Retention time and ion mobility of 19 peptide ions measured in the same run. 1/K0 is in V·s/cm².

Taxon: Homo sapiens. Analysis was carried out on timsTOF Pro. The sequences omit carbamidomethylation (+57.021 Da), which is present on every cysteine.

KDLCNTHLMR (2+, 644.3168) RT 20.9 min; 1/K0 = 0.947
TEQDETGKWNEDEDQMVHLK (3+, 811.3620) RT 45.4 min; 1/K0 = 0.999
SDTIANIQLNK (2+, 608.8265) RT 45.2 min; 1/K0 = 0.918
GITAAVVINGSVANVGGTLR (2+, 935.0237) RT 72.7 min; 1/K0 = 1.249
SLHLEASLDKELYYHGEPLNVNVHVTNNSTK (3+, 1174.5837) RT 63.2 min; 1/K0 = 1.219
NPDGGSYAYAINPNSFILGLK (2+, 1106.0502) RT 91.1 min; 1/K0 = 1.222
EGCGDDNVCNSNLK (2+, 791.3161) RT 24.4 min; 1/K0 = 1.007
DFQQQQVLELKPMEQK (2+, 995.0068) RT 56.8 min; 1/K0 = 1.169
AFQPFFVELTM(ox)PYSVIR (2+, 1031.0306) RT 101.7 min; 1/K0 = 1.192
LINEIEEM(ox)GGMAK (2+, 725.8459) RT 45.7 min; 1/K0 = 1.005
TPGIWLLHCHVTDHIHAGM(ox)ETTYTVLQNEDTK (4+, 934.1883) RT 64.1 min; 1/K0 = 1.127
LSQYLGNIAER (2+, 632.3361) RT 46.5 min; 1/K0 = 0.965
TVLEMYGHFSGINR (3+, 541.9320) RT 58.3 min; 1/K0 = 0.834
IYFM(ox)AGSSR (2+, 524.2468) RT 32.7 min; 1/K0 = 0.871
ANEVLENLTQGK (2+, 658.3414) RT 48.4 min; 1/K0 = 0.969
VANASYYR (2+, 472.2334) RT 19.7 min; 1/K0 = 0.837
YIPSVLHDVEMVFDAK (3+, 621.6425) RT 92.3 min; 1/K0 = 0.876
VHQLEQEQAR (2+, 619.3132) RT 12.3 min; 1/K0 = 0.912
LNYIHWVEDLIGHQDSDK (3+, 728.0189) RT 88.1 min; 1/K0 = 0.950